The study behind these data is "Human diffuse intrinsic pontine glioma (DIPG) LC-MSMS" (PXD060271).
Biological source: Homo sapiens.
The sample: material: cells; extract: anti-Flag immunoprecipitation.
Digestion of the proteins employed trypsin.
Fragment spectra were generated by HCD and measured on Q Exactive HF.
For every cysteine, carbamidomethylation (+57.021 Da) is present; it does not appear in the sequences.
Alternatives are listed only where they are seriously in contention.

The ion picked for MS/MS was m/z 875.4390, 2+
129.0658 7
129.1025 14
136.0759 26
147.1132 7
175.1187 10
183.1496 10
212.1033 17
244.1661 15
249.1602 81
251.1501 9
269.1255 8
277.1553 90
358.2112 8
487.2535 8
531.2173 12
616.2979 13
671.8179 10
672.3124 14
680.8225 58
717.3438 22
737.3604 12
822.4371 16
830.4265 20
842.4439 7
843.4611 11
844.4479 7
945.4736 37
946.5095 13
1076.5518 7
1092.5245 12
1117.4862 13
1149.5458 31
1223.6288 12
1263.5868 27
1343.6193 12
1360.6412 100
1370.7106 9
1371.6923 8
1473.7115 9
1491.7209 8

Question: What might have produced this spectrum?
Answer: YIIPNGFDLTEENPK
Confidence in the match: very high, 99%

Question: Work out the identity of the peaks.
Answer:
y1	147.11
y2	244.17
y3	358.21
y4	487.25
y5	616.30
y6	717.34
y7	830.43
y9	1092.52
y10	1149.55
y11	1263.59
y12	1360.64
y12^2	680.82
y13^2	737.36
b2	277.16
y1-18	129.10
y12-17	1343.62
y12-18^2	671.82
y12-17^2	672.31
a2	249.16
internal PN	212.10
internal PNG	269.13
internal PNGFD	531.22
imm Y	136.08